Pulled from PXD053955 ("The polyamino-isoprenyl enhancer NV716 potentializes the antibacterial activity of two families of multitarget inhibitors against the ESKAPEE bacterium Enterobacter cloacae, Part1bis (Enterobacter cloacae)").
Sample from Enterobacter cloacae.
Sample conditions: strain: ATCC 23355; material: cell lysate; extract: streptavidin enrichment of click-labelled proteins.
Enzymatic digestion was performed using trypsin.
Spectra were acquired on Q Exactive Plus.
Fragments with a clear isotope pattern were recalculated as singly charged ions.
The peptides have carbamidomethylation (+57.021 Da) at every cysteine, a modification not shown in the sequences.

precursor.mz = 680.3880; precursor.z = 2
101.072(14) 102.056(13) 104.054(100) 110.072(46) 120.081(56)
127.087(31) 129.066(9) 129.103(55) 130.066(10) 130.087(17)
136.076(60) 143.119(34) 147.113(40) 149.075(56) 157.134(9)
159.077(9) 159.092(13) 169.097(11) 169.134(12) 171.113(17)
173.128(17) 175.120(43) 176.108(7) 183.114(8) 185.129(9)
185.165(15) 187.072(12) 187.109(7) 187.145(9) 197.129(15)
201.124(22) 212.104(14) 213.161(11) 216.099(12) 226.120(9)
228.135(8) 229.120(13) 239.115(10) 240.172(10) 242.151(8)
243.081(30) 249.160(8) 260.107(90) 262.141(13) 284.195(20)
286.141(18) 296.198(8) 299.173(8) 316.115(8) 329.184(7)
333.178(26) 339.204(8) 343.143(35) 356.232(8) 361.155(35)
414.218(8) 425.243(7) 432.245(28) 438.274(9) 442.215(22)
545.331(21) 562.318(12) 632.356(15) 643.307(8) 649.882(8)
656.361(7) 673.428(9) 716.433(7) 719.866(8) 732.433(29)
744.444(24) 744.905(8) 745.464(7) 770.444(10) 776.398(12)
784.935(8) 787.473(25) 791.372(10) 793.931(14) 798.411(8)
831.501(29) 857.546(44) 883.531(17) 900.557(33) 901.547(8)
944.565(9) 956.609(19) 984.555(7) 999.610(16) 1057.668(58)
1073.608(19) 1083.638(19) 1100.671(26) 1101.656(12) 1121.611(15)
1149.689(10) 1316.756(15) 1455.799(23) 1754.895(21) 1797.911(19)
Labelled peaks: 147.113: y1 +K | 262.141: y2 +D | 333.178: y3 +A | 432.245: y4 +V | 545.331: y5 +I | 716.433: y6 +K(+43.01) | 787.473: y7 +A | 900.557: y8 +L | 1100.671: y10 +TV | 260.107: b2 +MQ | 361.155: b3 +T | 129.103: y1-H2O | 130.087: y1-NH3 | 770.444: y7-NH3 | 883.531: y8-NH3 | 1083.638: y10-NH3 | 243.081: b2-NH3 | 343.143: b3-H2O | 442.215: b4-H2O | 284.195: int(VLA) | 286.141: int(VAD) | 329.184: int(QTV) | 356.232: int(LAK(+43.01)) | 101.072: Q immonium | 104.054: M immonium
Candidate: MQTVLAK(+43.01)IVADK
Probability correct: 0.90
PTMs: carbamylation on K7
Formula: C59H106N16O18S
Error: +1.7 ppm
Explained intensity: 37%
Bonds covered: 10 of 11
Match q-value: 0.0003
Precursor neutral mass: 1358.761 Da
Order not fixed by the main ion series: M1-Q2